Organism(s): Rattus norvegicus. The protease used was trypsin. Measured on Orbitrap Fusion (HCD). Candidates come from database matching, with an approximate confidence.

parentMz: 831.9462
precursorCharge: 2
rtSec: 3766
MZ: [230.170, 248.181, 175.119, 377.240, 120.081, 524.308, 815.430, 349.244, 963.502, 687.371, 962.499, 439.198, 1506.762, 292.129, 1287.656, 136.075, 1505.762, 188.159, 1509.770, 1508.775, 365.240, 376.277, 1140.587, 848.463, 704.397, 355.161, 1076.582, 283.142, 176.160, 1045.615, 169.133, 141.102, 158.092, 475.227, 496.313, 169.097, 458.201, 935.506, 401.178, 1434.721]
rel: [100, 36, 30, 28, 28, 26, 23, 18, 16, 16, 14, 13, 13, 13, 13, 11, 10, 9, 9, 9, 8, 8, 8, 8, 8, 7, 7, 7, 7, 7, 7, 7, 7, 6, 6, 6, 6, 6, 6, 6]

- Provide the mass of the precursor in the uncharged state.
  Neutral mass: 1661.878 Da; formula: (m/z − 1.00728) × 2.

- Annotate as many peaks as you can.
  175.119 (y1 +R); 475.227 (y4 +GNE); 848.463 (y7 +FLL); 377.240 (b1 +(+229.16)-F); 524.308 (b2 +F); 687.371 (b3 +Y); 815.430 (b4 +Q); 962.499 (b5 +F); 158.092 (y1-NH3); 401.178 (y3-NH3); 458.201 (y4-NH3); 349.244 (a1); 496.313 (a2); 292.129 (YQ internal); 439.198 (FYQ internal); 120.081 (imm. F); 136.075 (imm. Y); 230.170 (whole tag); 963.502 (b5 13C)

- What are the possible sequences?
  {"(+229.16)-FFYQFLLGNER": "99%"}

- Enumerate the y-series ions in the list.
  y1, y4 and y7.

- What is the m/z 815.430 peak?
  m/z: 815.430 | Ion: b4 | Description: the first 4 residues (FFYQ), charge 1+

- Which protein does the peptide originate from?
  Vacuolar protein sorting-associated protein 52 homolog (Vps52, O55166), residues 268 to 278.